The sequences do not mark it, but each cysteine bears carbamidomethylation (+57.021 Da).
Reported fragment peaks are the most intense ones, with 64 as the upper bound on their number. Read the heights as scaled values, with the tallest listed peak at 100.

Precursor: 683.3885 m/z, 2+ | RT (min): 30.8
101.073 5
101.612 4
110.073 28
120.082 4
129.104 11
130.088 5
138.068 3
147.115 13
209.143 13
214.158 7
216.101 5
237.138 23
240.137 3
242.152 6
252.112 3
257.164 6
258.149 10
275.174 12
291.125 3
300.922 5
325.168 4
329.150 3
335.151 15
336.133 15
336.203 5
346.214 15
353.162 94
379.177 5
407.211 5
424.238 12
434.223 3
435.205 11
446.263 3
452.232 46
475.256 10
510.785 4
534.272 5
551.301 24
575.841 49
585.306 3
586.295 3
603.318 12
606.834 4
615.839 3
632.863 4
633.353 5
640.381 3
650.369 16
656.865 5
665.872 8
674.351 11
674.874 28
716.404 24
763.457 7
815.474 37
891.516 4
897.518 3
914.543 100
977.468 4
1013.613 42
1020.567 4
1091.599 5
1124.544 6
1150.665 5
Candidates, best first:
  TNHVVVIQEAQK | 99%
Modified residues: none | Molecular formula: C59H100N18O19 | Mass error: +15.5 ppm | Taxon: Brochothrix thermosphacta | Precursor neutral mass: 1364.762 Da | Residues whose order the peaks leave open: none
Annotation:
ion	m/z
immonium Q	101.073
immonium H	110.073
y1-H2O+	129.104
y1-NH3+	130.088
y1+	147.115
int. HV-CO	209.143
int. IQ-CO	214.158
b2+	216.101
int. HV	237.138
int. IQ	242.152
int. NH	252.112
y2-H2O+	257.164
y2-NH3+	258.149
y2+	275.174
a3+	325.168
int. QEA	329.150
b3-H2O+	335.151
b3-NH3+	336.133
y3+	346.214
b3+	353.162
a4+	424.238
b4-H2O+	434.223
b4-NH3+	435.205
b8++	446.263
b4+	452.232
y4+	475.256
b9++	510.785
b5-NH3+	534.272
b5+	551.301
y10++	575.841
y5-H2O+	585.306
y5-NH3+	586.295
y5+	603.318
y11++	632.863
b6+	650.369
p-NH3++	674.874
y6+	716.404
b7+	763.457
y7+	815.474
b8+	891.516
y8-NH3+	897.518
y8+	914.543
y9+	1013.613
b9+	1020.567
b10+	1091.599
y10+	1150.665

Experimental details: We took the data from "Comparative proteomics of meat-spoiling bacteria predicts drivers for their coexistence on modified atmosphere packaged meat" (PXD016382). Sample details: material: bacterial cells; medium: meat simulation medium; time: exponential growth phase. Proteins were proteolysed with trypsin. Spectra from Q Exactive HF-X, fragmentation method HCD.